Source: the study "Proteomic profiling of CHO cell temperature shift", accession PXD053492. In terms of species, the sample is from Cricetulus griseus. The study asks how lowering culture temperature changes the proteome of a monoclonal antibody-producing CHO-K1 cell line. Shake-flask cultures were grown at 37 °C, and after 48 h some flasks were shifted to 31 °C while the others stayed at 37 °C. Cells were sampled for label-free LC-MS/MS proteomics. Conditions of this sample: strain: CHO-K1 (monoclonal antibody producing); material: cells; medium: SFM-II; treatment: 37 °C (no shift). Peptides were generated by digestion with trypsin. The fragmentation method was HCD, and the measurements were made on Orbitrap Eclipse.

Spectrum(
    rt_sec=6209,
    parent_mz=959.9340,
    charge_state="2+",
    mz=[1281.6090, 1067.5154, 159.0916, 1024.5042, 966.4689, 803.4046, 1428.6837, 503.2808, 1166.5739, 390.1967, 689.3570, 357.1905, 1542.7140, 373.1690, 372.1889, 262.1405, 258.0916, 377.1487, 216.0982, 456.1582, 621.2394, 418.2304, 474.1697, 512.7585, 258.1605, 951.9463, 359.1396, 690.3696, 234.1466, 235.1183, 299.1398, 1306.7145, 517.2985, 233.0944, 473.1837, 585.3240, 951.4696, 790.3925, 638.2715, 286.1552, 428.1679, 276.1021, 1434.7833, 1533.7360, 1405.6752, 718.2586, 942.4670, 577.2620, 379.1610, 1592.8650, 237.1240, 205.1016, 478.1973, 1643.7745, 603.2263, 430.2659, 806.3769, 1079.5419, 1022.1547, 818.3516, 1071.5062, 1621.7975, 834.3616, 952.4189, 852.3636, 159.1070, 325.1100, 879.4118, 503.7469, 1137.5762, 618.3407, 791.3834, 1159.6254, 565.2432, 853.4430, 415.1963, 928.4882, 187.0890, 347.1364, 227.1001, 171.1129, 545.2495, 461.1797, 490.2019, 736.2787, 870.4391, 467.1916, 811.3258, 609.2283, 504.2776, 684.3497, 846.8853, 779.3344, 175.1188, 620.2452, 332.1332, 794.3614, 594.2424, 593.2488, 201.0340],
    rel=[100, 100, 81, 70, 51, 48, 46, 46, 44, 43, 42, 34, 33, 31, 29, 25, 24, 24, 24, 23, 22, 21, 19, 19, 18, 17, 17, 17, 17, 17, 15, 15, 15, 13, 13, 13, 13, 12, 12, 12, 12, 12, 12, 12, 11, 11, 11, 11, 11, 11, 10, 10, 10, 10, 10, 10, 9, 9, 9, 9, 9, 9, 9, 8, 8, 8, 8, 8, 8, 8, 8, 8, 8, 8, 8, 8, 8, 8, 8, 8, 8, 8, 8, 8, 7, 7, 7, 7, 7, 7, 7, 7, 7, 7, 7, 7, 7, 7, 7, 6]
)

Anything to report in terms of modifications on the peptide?
No, nothing to report.

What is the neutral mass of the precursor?
Result 1917.853 Da; calc: (m/z − 1.00728) × 2.

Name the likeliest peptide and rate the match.
GSMTNFDVTYNWIQDK
Probability: 99%

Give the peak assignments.
y10 1281.61
y8 1067.52
imm. W 159.09
y7 966.47
y6 803.40
y11 1428.68
y4 503.28
y9 1166.57
y3 390.20
y5 689.36
y12 1542.71
y3-NH3 373.17
y3-H2O 372.19
y2 262.14
b3-H2O 258.09
b4 377.15
int. TN 216.10
b6-NH3 621.24
b5-NH3 474.17
b4-H2O 359.14
int. MT 233.09
b5-H2O 473.18
b6 638.27
b3 276.10
int. TYN 379.16
int. MT-CO 205.10
y13 1643.77
b8-H2O 834.36
b8 852.36
y14-NH3(2+) 879.41
int. TYNW 565.24
int. MTN 347.14
b6-H2O 620.25